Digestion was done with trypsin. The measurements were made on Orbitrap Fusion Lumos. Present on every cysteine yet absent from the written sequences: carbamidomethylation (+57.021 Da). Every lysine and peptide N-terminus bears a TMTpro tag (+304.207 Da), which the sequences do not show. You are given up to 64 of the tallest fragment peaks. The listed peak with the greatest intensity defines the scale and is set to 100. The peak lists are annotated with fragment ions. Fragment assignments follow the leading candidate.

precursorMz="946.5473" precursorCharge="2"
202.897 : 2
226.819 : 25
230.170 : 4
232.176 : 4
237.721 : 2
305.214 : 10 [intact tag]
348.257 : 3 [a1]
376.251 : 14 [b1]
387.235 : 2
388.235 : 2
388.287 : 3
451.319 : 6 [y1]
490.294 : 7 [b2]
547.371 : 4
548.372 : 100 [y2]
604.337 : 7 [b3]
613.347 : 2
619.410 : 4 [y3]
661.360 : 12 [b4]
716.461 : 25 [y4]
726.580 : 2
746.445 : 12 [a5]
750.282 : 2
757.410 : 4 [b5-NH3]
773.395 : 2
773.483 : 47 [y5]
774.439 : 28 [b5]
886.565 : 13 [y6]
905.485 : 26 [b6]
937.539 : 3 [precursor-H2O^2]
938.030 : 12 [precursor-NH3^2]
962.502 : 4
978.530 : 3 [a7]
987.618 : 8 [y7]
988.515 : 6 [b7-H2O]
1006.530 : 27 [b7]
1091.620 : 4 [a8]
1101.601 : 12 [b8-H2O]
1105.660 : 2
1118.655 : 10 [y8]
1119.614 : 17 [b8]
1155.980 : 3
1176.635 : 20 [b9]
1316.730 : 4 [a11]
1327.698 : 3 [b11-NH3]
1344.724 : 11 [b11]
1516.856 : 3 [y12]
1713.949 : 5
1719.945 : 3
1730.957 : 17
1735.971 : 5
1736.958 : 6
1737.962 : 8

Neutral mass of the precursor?
Neutral mass: 1891.080 Da; formula: (m/z − 1.00728) × 2.

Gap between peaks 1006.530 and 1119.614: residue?
The peaks are 113.084 apart, matching leucine or isoleucine (L/I) with residue mass 113.084.

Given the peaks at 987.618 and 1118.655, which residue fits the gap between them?
A gap of 131.037 fits methionine (M), residue mass 131.040.

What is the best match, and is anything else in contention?
ANNGLMTLGPAPK
Confidence: high

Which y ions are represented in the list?
y1, y2, y3, y4, y5, y6, y7, y8 and y12.